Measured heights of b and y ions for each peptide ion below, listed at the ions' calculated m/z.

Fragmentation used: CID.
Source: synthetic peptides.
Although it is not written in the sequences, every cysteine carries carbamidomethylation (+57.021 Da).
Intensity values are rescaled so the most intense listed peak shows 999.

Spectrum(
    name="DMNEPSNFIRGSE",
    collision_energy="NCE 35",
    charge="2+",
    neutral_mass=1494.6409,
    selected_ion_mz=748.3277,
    mz_values=np.array([247.075,292.114,361.118,448.215,455.225,490.160,503.751,561.299,568.273,602.774,625.294,631.285,674.245,690.814,708.367,788.288,822.410,909.442,935.356,1006.495,1048.440,1135.538,1204.542,1249.581,1261.563,1348.595]),
    intensity_values=np.array([31,31,77,277,15,246,92,138,31,46,138,92,507,138,108,31,46,61,77,999,138,77,138,31,31,15]),
    annotation=["b2","y3","b3","y4","y8^2+","b4","y9^2+","y5","y10^2+","b10^2+","y11^2+","b11^2+","b6","y12^2+","y6","b7","y7","y8","b8","y9","b9","y10","b10","y11","b11","b12"]
)

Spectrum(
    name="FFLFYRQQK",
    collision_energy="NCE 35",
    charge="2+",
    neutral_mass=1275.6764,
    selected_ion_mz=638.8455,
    mz_values=np.array([275.171,295.144,361.701,403.230,408.228,435.235,491.777,555.297,559.331,565.793,718.360,722.394,869.463,874.461,982.547,1002.520,1129.615,1130.578]),
    intensity_values=np.array([10,639,20,20,260,140,999,30,240,240,10,719,949,120,649,120,30,220]),
    annotation=["y2","b2","y5^2+","y3","b3","y6^2+","y7^2+","b4","y4","b8^2+","b5","y5","y6","b6","y7","b7","y8","b8"]
)

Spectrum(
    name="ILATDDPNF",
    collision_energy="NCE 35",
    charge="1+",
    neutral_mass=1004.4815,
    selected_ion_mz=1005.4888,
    mz_values=np.array([298.213,377.182,399.260,492.209,514.287,607.236,629.314,708.284,726.367,779.321,840.410,892.405]),
    intensity_values=np.array([20,629,30,250,60,70,999,350,40,839,450,50]),
    annotation=["b3","y3","b4","y4","b5","y5","b6","y6","b7","y7","b8","y8"]
)

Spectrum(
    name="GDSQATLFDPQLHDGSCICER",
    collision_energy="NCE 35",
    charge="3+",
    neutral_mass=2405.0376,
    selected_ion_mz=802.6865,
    mz_values=np.array([388.146,441.184,459.183,560.231,567.227,673.315,705.836,736.324,737.307,791.860,793.838,820.384,867.372,881.360,923.914,935.411,971.934,974.438,996.387,1009.957,1073.986,1116.470,1117.502]),
    intensity_values=np.array([10,20,40,40,20,140,10,450,110,20,300,40,999,30,440,50,20,699,10,370,10,20,20]),
    annotation=["b4","y7^2+","b5","b6","y9^2+","b7","b13^2+","y12^2+","y5","b15^2+","y13^2+","b8","y14^2+","y7","y15^2+","b9","b18^2+","y16^2+","y8","y17^2+","y18^2+","b20^2+","y19^2+"]
)

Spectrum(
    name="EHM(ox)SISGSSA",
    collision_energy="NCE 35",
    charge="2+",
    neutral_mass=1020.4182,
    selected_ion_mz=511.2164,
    mz_values=np.array([177.087,307.634,321.140,379.661,408.173,414.144,446.695,466.693,614.260,701.292,758.314,845.346,932.378]),
    intensity_values=np.array([349,70,93,116,999,139,209,511,627,256,139,581,23]),
    annotation=["y2","b5^2+","y4","b7^2+","y5","b3","y9^2+","b9^2+","b5","b6","b7","b8","b9"]
)